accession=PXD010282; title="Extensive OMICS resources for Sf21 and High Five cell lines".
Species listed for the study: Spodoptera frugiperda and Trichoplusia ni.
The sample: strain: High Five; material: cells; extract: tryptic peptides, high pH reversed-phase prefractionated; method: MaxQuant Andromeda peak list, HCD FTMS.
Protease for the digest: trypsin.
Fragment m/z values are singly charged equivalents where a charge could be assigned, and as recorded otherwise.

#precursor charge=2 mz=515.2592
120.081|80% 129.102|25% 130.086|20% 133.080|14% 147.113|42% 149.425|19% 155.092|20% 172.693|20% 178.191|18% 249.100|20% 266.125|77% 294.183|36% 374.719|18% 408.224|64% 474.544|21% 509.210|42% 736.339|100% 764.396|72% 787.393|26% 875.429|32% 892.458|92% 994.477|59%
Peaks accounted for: 147.113 [y1 +K], 294.183 [y2 +F], 408.224 [y3 +N], 764.396 [y6 +NEL], 892.458 [y7 +Q], 266.125 [b2 +HQ], 509.210 [b4 +NE], 736.339 [b6 +LN], 129.102 [y1-H2O], 130.086 [y1-NH3], 875.429 [y7-NH3], 249.100 [b2-NH3], 120.081 [imm. F]
Candidates, best first:
  HQNELNFK 85%
  HQNEINFK 15%
Leucine and isoleucine cannot be told apart here.
Chemical formula: C45H68N14O14; Calculated mass: 1028.5039 Da